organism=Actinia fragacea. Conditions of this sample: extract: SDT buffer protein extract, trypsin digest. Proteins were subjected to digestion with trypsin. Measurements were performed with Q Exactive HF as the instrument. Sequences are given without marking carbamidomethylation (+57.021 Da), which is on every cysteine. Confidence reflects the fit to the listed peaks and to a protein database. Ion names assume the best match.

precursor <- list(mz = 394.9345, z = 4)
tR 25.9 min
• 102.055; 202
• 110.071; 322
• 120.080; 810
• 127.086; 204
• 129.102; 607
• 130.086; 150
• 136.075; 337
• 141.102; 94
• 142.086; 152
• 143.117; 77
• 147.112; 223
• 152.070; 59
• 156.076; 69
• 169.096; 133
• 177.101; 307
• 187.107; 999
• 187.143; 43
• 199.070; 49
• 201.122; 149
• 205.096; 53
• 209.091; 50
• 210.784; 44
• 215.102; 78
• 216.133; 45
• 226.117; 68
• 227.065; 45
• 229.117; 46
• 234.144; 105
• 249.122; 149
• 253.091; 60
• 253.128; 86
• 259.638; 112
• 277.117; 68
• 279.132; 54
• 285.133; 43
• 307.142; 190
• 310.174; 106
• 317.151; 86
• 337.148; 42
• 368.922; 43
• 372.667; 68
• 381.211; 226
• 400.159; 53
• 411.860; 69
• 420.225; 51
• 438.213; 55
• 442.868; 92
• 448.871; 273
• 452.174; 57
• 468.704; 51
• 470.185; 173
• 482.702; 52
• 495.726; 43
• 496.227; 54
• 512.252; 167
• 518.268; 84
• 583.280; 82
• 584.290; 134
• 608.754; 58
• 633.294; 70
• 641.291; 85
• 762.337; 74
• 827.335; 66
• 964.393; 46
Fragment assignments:
* 102.055 = imm(E)
* 110.071 = imm(H)
* 120.080 = imm(F)
* 129.102 = y1-H2O
* 130.086 = y1-NH3
* 147.112 = y1
* 187.107 = a2
* 201.122 = internal-VE-CO
* 215.102 = b2
* 216.133 = y2-H2O
* 229.117 = internal-VE
* 234.144 = y2
* 253.091 = internal-DH
* 259.638 = y4²⁺
* 285.133 = b5-H2O²⁺
* 317.151 = y5²⁺
* 372.667 = y6-H2O²⁺
* 381.211 = y3
* 400.159 = internal-DHF
* 411.860 = y10³⁺
* 438.213 = y7²⁺
* 495.726 = y8²⁺
* 496.227 = y8²⁺ isotope
* 518.268 = y4
* 633.294 = y5
* 762.337 = y6
Proposed sequence: DVEDKDLEDHFSK [secure]
PTMs: none; Chemical formula: C67H101N17O27; Mass error: +2.3 ppm; Precursor neutral mass: 1575.709 Da; Residues the ladder does not order: D1-V2, D4-K5